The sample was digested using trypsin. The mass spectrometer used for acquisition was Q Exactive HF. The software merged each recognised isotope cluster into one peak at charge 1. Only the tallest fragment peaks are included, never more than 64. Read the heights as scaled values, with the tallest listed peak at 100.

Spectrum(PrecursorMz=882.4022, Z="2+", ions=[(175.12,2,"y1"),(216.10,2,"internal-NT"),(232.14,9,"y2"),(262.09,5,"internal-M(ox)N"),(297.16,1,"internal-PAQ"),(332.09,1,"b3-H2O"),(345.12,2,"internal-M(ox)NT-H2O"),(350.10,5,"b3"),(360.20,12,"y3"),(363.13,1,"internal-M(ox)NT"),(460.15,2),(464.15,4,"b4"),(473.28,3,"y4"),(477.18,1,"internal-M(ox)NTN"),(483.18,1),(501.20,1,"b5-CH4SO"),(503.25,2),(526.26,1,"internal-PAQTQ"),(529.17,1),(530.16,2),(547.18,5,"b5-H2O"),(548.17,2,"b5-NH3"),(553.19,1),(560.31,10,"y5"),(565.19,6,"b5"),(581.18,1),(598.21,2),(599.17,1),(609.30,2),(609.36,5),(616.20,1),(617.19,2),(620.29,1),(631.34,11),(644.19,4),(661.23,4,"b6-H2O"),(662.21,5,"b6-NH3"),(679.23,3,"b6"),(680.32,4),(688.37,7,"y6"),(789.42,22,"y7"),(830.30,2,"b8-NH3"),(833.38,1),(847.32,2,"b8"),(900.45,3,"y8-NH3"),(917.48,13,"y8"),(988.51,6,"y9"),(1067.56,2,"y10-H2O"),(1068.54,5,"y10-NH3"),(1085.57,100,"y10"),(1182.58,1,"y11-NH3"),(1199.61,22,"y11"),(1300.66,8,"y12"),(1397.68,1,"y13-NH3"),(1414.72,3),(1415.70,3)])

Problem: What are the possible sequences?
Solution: SDM(ox)NTNPAQTQSIQGR - near certain, 99%